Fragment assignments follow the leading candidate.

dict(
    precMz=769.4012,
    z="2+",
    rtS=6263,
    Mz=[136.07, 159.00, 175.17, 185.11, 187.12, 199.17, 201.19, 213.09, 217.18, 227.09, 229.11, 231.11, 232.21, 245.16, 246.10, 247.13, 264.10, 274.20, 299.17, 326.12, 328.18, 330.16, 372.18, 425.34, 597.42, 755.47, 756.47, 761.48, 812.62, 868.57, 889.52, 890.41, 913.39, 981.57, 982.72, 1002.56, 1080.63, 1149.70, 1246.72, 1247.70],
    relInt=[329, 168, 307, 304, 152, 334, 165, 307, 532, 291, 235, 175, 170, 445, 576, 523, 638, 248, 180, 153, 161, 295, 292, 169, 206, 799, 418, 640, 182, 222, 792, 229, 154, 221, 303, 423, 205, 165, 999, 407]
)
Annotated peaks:
- y1, 175.17
- y2, 232.21
- y6, 761.48
- y8, 889.52
- y9, 1002.56
- y10, 1149.70
- y11, 1246.72
- b2-H2O, 274.20
- b3-NH3, 372.18
- a2, 264.10
- immonium Y, 136.07
- immonium W, 159.00
- y8 iso1, 890.41
- y11 iso1, 1247.70
Top candidate: QYPFLGAPFWVGR (0.99)
Intensity explained: 43% | Measured neutral mass: 1536.788 Da | Order not fixed by the main ion series: Q1-Y2, G6-A7, P8-V11

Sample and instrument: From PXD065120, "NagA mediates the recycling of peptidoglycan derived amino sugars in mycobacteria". The sample material stems from Mycolicibacterium smegmatis. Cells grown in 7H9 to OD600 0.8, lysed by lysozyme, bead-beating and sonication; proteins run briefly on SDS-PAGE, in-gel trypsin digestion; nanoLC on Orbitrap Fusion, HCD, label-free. The protease here was trypsin. Spectrometer: Orbitrap Fusion. Low-resolution MS/MS; allow 0.5 m/z on fragment masses.